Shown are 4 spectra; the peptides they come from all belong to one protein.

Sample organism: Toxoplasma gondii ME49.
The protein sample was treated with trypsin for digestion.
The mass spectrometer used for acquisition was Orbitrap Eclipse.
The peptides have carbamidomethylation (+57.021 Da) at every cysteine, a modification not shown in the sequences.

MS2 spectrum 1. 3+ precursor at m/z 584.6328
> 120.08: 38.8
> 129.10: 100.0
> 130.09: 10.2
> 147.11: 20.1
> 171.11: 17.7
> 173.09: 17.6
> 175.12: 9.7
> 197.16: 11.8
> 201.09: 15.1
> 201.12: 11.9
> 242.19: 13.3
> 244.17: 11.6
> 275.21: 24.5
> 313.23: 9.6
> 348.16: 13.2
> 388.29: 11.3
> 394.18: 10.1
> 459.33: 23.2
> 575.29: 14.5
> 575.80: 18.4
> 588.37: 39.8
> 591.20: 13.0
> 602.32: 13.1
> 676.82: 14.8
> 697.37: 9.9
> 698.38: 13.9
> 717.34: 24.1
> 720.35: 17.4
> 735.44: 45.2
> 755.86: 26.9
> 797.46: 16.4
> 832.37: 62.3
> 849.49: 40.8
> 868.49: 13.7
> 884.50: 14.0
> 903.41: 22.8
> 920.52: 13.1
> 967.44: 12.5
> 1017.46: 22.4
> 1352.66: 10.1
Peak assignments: imm F = 120.08, y1-H2O = 129.10, y1-NH3 = 130.09, y1 = 147.11, internal EA-CO = 173.09, internal EA = 201.09, b2 = 242.19, y2 = 275.21, b3 = 313.23, internal FEA = 348.16, y3 = 388.29, y4 = 459.33, y10^2+ = 575.80, y5 = 588.37, b6 = 602.32, y12^2+ = 676.82, b7 = 717.34, y13^2+ = 720.35, y6 = 735.44, y14^2+ = 755.86, b8 = 832.37, y7 = 849.49, b9 = 903.41, y8 = 920.52, b10 = 1017.46, y12 = 1352.66
Best match: KIASSDDDANFEALKK
ID confidence: confident, 99%

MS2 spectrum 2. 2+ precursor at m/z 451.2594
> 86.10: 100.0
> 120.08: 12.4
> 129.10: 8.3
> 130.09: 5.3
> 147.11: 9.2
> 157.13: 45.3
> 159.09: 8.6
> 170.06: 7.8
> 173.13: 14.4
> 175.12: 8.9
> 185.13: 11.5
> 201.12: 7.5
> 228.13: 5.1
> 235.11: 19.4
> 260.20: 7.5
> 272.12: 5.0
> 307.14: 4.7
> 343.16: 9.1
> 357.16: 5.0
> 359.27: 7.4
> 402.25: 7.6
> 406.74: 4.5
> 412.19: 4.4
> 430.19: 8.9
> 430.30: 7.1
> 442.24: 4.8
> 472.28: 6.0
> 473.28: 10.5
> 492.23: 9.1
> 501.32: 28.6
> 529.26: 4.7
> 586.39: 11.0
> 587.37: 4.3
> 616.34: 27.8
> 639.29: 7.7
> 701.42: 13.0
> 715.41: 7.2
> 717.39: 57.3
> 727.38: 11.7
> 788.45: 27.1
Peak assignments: imm L/I = 86.10, a2 = 157.13, y1 = 175.12, b2 = 185.13, internal NL = 228.13, y3 = 402.25, y7-H2O^2+ = 406.74, internal TDVN = 430.19, y4 = 501.32, y5 = 616.34, y6 = 717.39
Best match: ALTDVNLR
ID confidence: confident, 99%

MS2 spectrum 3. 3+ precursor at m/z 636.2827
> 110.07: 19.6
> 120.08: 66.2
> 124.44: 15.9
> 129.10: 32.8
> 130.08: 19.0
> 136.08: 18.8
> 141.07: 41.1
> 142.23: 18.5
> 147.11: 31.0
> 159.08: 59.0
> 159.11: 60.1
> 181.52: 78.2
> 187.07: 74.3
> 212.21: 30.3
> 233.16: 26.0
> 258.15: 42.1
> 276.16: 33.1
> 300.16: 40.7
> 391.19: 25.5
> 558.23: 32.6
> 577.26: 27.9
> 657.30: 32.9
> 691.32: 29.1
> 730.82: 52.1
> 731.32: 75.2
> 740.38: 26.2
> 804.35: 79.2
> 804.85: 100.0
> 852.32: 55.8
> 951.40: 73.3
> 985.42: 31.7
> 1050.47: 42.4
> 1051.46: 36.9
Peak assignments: imm H = 110.07, imm F = 120.08, y1-H2O = 129.10, y1-NH3 = 130.08, y1 = 147.11, a2 = 159.08, b2 = 187.07, y2-H2O = 258.15, y2 = 276.16, b3 = 300.16, y3 = 391.19, y4 = 577.26, y12^2+ = 730.82, y12^2+ 13C = 731.32, y13^2+ = 804.35, y13^2+ 13C = 804.85, y6 = 852.32, y7 = 951.40, y8 = 1050.47
Best match: GEIFADSHVVCDWDEK
ID confidence: confident, 99%

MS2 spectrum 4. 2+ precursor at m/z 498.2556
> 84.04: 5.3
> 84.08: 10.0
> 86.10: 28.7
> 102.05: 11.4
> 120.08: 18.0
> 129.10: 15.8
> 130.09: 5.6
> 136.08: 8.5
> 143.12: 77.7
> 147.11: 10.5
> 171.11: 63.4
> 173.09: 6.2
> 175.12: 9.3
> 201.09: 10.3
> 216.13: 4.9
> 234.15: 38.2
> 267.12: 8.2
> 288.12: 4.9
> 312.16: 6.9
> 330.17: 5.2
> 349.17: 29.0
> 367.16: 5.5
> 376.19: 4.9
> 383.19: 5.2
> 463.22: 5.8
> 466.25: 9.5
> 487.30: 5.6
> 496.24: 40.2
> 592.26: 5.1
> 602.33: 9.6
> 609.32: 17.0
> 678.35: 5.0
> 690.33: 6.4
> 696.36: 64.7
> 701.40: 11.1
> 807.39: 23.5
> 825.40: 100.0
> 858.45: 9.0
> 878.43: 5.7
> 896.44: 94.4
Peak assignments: imm E-H2O = 84.04, imm K-NH3 = 84.08, imm L/I = 86.10, imm E = 102.05, imm F = 120.08, y1-H2O = 129.10, y1-NH3 = 130.09, a2 = 143.12, y1 = 147.11, b2 = 171.11, internal AE-CO = 173.09, internal AE = 201.09, y2-H2O = 216.13, y2 = 234.15, internal AES = 288.12, y3 = 349.17, internal LFD = 376.19, internal SLFD = 463.22, y4 = 496.24, y5 = 609.32, y6-H2O = 678.35, y6 = 696.36, y7-H2O = 807.39, y7 = 825.40, y8-H2O = 878.43, y8 = 896.44
Best match: VAESLFDSK
ID confidence: confident, 99%

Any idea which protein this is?
Heat shock protein 101, putative (TGME49_257990, S8GLC5).

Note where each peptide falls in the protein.
KIASSDDDANFEALKK (147-162), VAESLFDSK (620-628), ALTDVNLR (774-781), GEIFADSHVVCDWDEK (845-860).

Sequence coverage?
5% of the sequence (49 out of 927 residues).